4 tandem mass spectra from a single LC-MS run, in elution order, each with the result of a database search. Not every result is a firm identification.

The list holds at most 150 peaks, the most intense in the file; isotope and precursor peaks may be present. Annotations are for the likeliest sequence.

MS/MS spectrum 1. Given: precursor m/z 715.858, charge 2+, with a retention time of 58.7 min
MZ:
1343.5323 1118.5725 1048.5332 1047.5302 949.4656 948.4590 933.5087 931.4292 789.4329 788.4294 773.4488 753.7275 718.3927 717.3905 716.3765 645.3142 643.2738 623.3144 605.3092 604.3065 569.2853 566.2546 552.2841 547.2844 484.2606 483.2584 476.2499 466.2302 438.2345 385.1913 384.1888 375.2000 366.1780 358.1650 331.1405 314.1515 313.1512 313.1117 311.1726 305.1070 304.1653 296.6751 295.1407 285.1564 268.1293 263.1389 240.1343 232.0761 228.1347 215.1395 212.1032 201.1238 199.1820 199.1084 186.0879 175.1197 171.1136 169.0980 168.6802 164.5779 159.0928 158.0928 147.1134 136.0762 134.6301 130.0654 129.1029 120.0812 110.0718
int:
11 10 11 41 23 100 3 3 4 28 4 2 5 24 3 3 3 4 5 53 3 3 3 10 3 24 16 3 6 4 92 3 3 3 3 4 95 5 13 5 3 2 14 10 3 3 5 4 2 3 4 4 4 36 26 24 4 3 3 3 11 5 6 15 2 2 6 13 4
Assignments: nothing assigned
ID: unidentified

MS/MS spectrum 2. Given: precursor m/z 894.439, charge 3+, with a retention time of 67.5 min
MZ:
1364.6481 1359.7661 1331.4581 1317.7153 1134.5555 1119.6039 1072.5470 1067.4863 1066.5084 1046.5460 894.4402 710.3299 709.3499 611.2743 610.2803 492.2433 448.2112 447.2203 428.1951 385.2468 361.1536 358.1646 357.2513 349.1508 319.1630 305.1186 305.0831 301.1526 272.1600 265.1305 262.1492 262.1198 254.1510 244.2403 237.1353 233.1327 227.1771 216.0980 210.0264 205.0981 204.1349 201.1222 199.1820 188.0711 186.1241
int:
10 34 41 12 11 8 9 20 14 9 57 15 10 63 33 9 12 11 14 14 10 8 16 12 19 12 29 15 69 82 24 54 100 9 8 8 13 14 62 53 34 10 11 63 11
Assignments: nothing assigned
ID: unassigned

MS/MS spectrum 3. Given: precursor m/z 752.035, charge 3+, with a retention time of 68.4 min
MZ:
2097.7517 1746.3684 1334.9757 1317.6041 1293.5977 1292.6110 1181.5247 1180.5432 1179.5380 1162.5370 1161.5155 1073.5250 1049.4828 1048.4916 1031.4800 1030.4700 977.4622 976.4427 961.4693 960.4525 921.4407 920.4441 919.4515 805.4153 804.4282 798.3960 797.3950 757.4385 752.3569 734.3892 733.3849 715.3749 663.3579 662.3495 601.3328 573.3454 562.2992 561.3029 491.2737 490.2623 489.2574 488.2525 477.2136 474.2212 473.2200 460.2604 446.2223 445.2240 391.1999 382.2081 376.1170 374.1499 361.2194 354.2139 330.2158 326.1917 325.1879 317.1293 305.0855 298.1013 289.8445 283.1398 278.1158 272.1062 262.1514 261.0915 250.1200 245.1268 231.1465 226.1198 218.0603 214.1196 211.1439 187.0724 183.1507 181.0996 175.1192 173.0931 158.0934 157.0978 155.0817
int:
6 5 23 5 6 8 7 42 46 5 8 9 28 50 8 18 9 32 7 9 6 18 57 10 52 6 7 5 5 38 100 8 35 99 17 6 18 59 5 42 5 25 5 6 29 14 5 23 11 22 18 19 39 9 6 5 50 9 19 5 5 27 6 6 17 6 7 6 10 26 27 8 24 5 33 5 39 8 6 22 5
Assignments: nothing assigned
ID: no peptide assigned

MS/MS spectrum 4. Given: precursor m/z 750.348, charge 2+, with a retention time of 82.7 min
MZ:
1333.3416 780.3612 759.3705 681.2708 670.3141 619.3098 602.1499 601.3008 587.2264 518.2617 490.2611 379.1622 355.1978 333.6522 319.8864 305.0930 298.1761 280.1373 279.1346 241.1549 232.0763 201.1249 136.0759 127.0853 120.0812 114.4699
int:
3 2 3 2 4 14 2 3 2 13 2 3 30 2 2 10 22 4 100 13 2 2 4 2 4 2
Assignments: nothing assigned
ID: none found

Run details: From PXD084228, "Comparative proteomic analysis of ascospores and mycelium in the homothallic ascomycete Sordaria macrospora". The analysed material came from Sordaria macrospora. Recorded for this sample: genotype: wild type; medium: SWG medium. Digestion: trypsin. Instrument: Q Exactive HF (fragmentation by HCD).